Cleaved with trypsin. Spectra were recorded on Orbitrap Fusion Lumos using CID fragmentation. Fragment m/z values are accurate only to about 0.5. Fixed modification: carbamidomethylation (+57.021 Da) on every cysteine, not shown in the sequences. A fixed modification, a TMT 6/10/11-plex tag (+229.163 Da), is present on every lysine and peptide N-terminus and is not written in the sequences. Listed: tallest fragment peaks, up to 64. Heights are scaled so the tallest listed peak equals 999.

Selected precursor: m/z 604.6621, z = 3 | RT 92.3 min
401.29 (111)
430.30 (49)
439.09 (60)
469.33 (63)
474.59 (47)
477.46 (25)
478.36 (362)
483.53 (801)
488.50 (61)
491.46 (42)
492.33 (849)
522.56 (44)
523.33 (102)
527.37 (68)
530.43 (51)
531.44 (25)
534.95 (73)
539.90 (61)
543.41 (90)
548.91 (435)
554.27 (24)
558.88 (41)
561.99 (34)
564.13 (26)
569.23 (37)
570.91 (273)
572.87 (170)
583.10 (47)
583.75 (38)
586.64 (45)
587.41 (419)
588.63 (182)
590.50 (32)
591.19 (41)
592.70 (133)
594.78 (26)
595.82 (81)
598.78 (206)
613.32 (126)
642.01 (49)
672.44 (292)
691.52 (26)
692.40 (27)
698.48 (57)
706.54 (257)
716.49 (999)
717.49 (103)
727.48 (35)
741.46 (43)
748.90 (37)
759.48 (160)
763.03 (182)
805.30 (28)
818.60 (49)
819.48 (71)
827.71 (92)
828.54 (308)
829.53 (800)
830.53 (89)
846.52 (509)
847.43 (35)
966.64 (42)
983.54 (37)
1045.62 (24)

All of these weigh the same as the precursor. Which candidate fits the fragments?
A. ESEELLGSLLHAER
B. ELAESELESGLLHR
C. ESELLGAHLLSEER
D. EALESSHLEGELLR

Answer: D
Matching b and y ions: 2 for A, 8 for B, 4 for C and 24 for D.

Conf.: 0.99
Labelled peaks: 401.29 y(3) | 430.30 b(2) | 483.53 b(7)-H2O++ or y(8)++ | 492.33 b(7)++ | 527.37 y(9)++ | 530.43 y(4) | 543.41 b(3) | 548.91 b(8)++ | 570.91 y(10)++ | 587.41 y(5) | 598.78 precursor-H2O+++ | 613.32 b(9)++ | 642.01 b(10)++ | 672.44 b(4) | 698.48 y(6)-H2O | 706.54 b(11)++ | 716.49 y(6) | 717.49 y(6) M+1 | 727.48 y(13)++ | 741.46 b(5)-H2O | 759.48 b(5) | 763.03 b(12)++ | 819.48 b(13)++ | 828.54 b(6)-H2O | 829.53 y(7) | 830.53 y(7) M+1 | 846.52 b(6) | 847.43 b(6) M+1 | 966.64 y(8) | 983.54 b(7)